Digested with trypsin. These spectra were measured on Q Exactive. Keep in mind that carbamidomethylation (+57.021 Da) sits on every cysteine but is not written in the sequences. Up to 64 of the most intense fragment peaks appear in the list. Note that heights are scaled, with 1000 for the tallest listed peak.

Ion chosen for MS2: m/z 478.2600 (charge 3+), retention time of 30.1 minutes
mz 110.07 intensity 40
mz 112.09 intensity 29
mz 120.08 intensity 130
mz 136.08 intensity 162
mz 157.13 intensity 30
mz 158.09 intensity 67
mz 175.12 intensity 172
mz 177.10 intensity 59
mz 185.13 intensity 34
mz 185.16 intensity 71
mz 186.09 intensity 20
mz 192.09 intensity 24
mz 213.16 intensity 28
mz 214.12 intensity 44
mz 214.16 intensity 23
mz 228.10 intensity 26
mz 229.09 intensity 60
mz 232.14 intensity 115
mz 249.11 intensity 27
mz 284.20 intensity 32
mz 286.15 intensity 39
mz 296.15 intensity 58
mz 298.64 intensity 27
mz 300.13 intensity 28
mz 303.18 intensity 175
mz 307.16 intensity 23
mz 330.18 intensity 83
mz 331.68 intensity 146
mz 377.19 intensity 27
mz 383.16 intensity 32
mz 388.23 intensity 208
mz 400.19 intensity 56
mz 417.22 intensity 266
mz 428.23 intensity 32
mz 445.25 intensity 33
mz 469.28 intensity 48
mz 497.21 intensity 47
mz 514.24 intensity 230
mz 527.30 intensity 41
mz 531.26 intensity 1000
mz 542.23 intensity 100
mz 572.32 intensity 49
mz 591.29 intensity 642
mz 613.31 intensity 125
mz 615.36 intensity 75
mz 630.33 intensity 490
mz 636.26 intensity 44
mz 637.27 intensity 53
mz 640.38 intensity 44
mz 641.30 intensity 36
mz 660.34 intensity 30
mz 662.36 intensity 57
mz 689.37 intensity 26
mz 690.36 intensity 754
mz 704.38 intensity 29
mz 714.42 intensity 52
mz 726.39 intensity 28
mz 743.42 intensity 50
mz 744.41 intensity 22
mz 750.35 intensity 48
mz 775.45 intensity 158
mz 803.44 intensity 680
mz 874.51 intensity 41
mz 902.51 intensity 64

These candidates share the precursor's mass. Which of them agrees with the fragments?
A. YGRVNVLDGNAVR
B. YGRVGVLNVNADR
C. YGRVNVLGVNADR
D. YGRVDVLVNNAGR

D fits best.

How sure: 0.99
Fragment matches:
112.09 → imm(R-NH3)
136.08 → imm(Y)
158.09 → y1-NH3
175.12 → y1
185.16 → int. VL-CO
186.09 → int. NA
213.16 → int. VL
214.12 → int. VN
229.09 → int. NN
232.14 → y2
286.15 → y3-NH3
296.15 → b5++
300.13 → int. NNA
303.18 → y3
307.16 → y6-NH3++
377.19 → b3
400.19 → y4-NH3
417.22 → y4
428.23 → int. GRVD
514.24 → y5-NH3
531.26 → y5
591.29 → b5
613.31 → y6-NH3
630.33 → y6
662.36 → a6
690.36 → b6
726.39 → y7-NH3
743.42 → y7
775.45 → a7
803.44 → b7
874.51 → a8
902.51 → b8